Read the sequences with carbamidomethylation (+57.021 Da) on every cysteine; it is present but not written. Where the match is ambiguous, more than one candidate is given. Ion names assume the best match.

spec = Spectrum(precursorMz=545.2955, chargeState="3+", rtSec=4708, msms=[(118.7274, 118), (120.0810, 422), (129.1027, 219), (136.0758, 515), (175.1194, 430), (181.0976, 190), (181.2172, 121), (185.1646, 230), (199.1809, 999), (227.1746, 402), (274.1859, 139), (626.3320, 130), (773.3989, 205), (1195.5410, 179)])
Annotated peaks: y1 +R 175.12, y5 626.33, y6 +F 773.40, y10 1195.54, b2 +LL 227.17, a2 199.18, immonium F 120.08, immonium Y 136.08
Best match: LLLVDGSYFSLNHR [highly likely]
Modified residues: none
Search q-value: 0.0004
Residues whose order the peaks leave open: L3-V4, D5-Y8, S10-H13

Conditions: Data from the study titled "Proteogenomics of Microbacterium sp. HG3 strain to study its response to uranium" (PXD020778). Taxonomy: Microbacterium sp. Sample details: strain: HG3. The digestion used trypsin. The mass spectrometer was Q Exactive HF.